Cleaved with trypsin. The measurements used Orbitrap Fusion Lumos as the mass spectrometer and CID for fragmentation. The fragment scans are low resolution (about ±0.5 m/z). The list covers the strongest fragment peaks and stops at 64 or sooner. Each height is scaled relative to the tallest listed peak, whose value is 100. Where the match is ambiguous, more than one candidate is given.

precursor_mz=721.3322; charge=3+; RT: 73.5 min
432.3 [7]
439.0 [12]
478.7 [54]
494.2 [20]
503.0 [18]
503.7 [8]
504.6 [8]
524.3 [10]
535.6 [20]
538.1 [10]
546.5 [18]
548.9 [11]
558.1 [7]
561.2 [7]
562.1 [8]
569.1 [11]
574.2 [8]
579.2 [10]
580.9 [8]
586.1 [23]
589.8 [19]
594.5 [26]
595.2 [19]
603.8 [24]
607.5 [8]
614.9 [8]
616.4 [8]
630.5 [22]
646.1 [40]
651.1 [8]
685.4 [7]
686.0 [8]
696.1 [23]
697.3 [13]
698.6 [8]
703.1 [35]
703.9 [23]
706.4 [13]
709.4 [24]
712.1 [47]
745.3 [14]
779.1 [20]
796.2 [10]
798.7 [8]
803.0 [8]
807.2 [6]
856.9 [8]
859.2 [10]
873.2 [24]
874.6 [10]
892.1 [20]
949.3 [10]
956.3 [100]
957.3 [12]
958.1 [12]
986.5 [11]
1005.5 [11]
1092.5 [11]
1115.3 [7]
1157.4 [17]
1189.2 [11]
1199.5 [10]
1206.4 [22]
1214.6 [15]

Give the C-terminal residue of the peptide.
Lysine [K].

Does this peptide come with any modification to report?
No.

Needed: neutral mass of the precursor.
2160.975 Da, found by subtracting 1.00728 from the m/z and multiplying the difference by 3.

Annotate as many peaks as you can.
478.7 y8²⁺, 535.6 y9²⁺, 546.5 b8²⁺, 548.9 y5, 579.2 y10²⁺, 603.8 b9²⁺, 696.1 y6, 807.2 b12²⁺, 859.2 y7, 892.1 b6, 956.3 y8, 957.3 y8 M+1, 1005.5 b7, 1092.5 b8, 1157.4 y10, 1206.4 b9

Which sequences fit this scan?
ERYQEWLSNPYFDADTK
Estimated probability: 0.99

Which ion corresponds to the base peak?
What appears at m/z 956.3 is y8, namely the last 8 residues (PYFDADTK), charge 1+.